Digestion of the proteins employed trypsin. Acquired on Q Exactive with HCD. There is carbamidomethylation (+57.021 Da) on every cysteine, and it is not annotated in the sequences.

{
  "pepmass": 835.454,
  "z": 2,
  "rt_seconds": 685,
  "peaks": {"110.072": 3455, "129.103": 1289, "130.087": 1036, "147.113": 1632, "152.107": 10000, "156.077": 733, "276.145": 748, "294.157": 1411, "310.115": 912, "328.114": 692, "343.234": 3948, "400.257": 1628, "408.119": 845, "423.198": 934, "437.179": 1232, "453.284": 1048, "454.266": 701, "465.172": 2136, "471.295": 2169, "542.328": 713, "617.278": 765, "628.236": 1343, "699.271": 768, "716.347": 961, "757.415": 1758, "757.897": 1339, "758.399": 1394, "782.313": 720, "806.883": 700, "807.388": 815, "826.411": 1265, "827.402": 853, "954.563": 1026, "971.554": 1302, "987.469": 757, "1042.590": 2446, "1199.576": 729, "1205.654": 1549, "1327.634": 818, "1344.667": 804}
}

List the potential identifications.
GVHEGHVAAEVIAGK(+68.03)K, probability 99%

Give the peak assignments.
147.113 y1 | 343.234 y2 | 400.257 y3 | 471.295 y4 | 954.563 y9 | 757.415 y14^2+ | 294.157 b3 | 423.198 b4 | 617.278 b6 | 716.347 b7 | 987.469 b10 | 130.087 y1-17 | 453.284 y4-18 | 454.266 y4-17 | 276.145 b3-18 | 129.103 a2 | 110.072 Imm-H

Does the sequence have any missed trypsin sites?
Zero.

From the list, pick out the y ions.
y1, y2, y3, y4, y9 and y14.

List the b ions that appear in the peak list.
b3, b4, b6, b7 and b10.